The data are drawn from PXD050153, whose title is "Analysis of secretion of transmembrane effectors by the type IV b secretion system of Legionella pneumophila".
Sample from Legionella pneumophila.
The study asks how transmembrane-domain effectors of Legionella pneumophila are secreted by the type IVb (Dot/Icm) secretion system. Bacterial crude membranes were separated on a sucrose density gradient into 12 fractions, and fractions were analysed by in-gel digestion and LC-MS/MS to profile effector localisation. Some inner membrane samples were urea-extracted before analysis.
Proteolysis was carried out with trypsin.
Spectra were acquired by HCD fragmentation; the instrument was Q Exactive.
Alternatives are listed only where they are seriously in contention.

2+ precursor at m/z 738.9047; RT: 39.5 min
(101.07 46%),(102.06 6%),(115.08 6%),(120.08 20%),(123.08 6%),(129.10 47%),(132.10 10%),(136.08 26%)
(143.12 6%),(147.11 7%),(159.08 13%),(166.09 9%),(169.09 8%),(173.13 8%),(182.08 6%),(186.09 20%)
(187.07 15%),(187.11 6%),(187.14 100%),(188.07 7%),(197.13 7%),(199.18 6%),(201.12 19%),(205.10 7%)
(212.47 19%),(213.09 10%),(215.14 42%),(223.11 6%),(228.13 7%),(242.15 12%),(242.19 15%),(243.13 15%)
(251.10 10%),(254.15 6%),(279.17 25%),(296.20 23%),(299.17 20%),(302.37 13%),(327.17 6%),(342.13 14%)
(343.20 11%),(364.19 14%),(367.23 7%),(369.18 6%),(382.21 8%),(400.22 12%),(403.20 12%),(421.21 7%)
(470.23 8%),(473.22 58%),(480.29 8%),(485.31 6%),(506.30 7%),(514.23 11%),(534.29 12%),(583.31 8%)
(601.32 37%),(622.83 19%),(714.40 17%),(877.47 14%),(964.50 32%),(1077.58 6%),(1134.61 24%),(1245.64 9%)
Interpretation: TLQGLSYLKPDEL
Chance of being right: 99%
Modified residues: none | Chemical formula: C67H109N15O22 | Calculated monoisotopic mass: 1475.7872 Da | Precursor mass error: +5.2 ppm | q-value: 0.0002 | Measured neutral mass: 1475.795 Da | Termini: one end was not made by the enzyme
Marked peaks: 187.14 is a2; 473.22 is y4; 101.07 is Q immonium; 215.14 is b2; 601.32 is y5; 964.50 is y8; 136.08 is Y immonium; 1134.61 is y10; 299.17 is internal LQG; 186.09 is internal QG; 201.12 is internal LS; 622.83 is y11-H2O^2+; 714.40 is y6; 242.19 is internal LK; 243.13 is y2-H2O; 877.47 is y7; 342.13 is internal PDE; 364.19 is internal LSY; 400.22 is b4; 242.15 is internal LQ; 343.20 is b3; 251.10 is internal SY; 213.09 is internal PD; 132.10 is y1; 1245.64 is y11-NH3; 173.13 is internal LS-CO; 382.21 is b4-H2O; 470.23 is internal KPDE; 583.31 is b6-NH3; 421.21 is internal GLSY; 197.13 is b2-H2O; 102.06 is E immonium; 223.11 is internal SY-CO; 1077.58 is y9